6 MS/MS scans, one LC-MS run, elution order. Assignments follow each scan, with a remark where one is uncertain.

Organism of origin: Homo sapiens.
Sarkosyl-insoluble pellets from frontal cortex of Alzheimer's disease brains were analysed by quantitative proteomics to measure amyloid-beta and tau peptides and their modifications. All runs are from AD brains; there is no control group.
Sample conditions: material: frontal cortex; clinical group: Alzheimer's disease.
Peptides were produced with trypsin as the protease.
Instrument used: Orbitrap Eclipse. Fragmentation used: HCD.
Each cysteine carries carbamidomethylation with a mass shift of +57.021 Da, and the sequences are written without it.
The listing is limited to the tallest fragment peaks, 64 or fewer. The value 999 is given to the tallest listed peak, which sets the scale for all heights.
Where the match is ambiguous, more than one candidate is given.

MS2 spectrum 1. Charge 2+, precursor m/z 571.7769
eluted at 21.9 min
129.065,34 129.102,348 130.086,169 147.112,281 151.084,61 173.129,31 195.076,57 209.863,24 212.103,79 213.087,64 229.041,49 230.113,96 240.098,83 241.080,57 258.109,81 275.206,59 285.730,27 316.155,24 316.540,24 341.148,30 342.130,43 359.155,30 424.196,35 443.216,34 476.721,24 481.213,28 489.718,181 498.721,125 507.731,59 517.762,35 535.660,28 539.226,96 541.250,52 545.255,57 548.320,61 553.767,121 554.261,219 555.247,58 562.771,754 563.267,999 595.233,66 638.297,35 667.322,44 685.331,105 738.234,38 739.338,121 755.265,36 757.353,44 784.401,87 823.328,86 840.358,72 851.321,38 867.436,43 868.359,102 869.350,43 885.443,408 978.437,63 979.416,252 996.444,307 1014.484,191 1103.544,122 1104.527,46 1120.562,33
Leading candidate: QETVDCLKK with a sodium ion in place of a proton (+21.982 Da); the site is not settled (fairly high)
Identified fragments:
129.102 → y1-H2O
130.086 → y1-NH3
147.112 → y1
230.113 → a2
240.098 → b2-H2O
241.080 → b2-NH3
258.109 → b2
275.206 → y2
341.148 → b3-H2O
342.130 → b3-NH3
359.155 → b3
489.718 → b8-H2O++
498.721 → b8++
539.226 → D[+21.9819]CLK internal
548.320 → y4
562.771 → precursor-H2O++
563.267 → precursor-NH3++
595.233 → b5
667.322 → y5-H2O
685.331 → y5
738.234 → b6-NH3
755.265 → b6
784.401 → y6
851.321 → b7-NH3
867.436 → y7-H2O
868.359 → b7
885.443 → y7
978.437 → b8-H2O
979.416 → b8-NH3
996.444 → b8
1014.484 → y8

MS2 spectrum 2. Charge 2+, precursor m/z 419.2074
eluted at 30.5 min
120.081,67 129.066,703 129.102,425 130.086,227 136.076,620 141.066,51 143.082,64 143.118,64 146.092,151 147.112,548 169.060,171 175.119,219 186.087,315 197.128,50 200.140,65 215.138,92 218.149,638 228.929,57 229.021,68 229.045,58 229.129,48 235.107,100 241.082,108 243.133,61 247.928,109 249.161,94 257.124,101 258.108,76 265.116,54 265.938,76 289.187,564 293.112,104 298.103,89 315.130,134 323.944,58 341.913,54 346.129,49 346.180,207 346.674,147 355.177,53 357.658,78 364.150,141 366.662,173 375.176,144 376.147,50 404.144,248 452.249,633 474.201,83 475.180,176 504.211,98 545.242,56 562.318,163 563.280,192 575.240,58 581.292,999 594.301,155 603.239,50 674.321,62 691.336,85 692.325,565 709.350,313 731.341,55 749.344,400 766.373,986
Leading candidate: AGQEYAAK (high)
Monoisotopic mass: 836.4028 Da
Error: -3.1 ppm
Protein match: Calcium/calmodulin-dependent protein kinase type II subunit alpha (CAMK2A, Q9UQM7)
Cleavage: one end was not made by the enzyme
Identified fragments:
129.066 → b2
129.102 → y1-H2O
130.086 → y1-NH3
136.076 → Y immonium
143.082 → AA internal
147.112 → y1
186.087 → GQ internal
200.140 → y2-H2O
218.149 → y2
229.129 → a3
235.107 → YA internal
257.124 → b3
258.108 → QE internal
265.116 → EY-CO internal
289.187 → y3
293.112 → EY internal
315.130 → GQE internal
355.177 → y6++
364.150 → EYA internal
375.176 → y7-NH3++
452.249 → y4
563.280 → y5-H2O
581.292 → y5
603.239 → b6-NH3
691.336 → y6-H2O
692.325 → y6-NH3
709.350 → y6
749.344 → y7-NH3
766.373 → y7

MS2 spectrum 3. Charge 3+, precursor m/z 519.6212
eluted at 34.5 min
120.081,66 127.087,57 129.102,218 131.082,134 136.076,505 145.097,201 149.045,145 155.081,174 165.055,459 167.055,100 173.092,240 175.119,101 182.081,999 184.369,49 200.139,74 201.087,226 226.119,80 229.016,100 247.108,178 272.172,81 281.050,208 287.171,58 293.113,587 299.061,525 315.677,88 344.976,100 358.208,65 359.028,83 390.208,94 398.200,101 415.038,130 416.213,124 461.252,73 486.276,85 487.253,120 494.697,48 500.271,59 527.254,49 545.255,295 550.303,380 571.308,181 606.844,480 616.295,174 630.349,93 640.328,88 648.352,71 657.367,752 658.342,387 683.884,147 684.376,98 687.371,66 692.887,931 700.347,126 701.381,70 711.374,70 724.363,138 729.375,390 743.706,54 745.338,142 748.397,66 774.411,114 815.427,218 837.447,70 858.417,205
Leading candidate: ATATLQRPGSLAAGSR (high)
Monoisotopic mass: 1555.8431 Da
Error: -0.8 ppm
Protein match: Catenin delta-2 (CTNND2, Q9UQB3)
Cleavage: one end was not made by the enzyme
Identified fragments:
145.097 → a2
155.081 → b2-H2O
173.092 → b2
175.119 → y1
226.119 → b3-H2O
390.208 → y4
461.252 → y5
486.276 → y10++
550.303 → y11++
606.844 → y12++
648.352 → b14++
657.367 → y13++
683.884 → y14-H2O++
684.376 → y14-NH3++
692.887 → y14++
815.427 → y9

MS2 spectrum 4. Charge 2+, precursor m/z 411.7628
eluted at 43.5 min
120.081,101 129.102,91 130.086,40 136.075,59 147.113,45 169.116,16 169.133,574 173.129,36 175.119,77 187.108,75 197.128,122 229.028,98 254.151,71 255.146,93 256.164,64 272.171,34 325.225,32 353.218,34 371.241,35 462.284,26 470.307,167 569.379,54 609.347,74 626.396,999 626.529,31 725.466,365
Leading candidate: PVGVVVPR (high)
Monoisotopic mass: 821.5123 Da
Error: -1.5 ppm
Protein match: KH domain-containing, RNA-binding, signal transduction-associated protein 3 (KHDRBS3, O75525)
Identified fragments:
169.133 → a2
175.119 → y1
197.128 → b2
254.151 → b3
255.146 → y2-NH3
256.164 → VGV internal
272.171 → y2
325.225 → a4
353.218 → b4
371.241 → y3
470.307 → y4
569.379 → y5
626.396 → y6
725.466 → y7

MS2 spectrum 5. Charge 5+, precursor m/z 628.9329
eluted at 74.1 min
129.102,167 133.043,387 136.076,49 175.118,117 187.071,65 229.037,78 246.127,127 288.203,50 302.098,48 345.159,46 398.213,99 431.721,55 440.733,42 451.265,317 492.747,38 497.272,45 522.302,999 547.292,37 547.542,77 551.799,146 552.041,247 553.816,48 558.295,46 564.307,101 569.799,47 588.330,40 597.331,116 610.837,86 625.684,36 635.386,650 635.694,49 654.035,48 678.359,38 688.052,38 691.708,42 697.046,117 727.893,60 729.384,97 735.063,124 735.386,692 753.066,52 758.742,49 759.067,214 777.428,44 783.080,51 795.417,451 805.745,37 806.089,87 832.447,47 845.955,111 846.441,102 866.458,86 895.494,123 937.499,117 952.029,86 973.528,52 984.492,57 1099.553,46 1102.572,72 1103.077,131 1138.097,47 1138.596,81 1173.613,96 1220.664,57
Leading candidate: N[+0.9840]SKPIHTTILNPHVHVIGEDAACIAYIR (fairly high)
Monoisotopic mass: 3139.6237 Da
Error: +1.4 ppm
Identified fragments:
133.043 → C(cam) immonium
136.076 → Y immonium
175.118 → y1
187.071 → GE internal
288.203 → y2
302.098 → GED internal
345.159 → ACI internal
398.213 → y6++
431.721 → b8-H2O++
440.733 → b8++
451.265 → y3
497.272 → b9++
522.302 → y4
553.816 → b10++
564.307 → b15+++
597.331 → b16+++
610.837 → b11++
635.386 → y5
654.035 → b18+++
678.359 → b6
697.046 → b19+++
727.893 → b13++
735.386 → b20+++
759.067 → b21+++
777.428 → b14++
795.417 → y6
845.955 → b15++
866.458 → y7
895.494 → b16++
937.499 → y8
952.029 → b17++
1102.572 → b20++
1103.077 → b20++ M+1
1138.097 → b21++
1138.596 → b21++ M+1
1173.613 → b22++
1220.664 → b11

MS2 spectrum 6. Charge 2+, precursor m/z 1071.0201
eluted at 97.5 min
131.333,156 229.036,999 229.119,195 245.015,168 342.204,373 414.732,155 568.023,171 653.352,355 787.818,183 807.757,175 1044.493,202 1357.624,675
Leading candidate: DIILESIPTDNPEAHSNLY (low)
Identified fragments:
229.119 → b2
342.204 → b3
653.352 → b6-H2O
1044.493 → y9
1357.624 → y12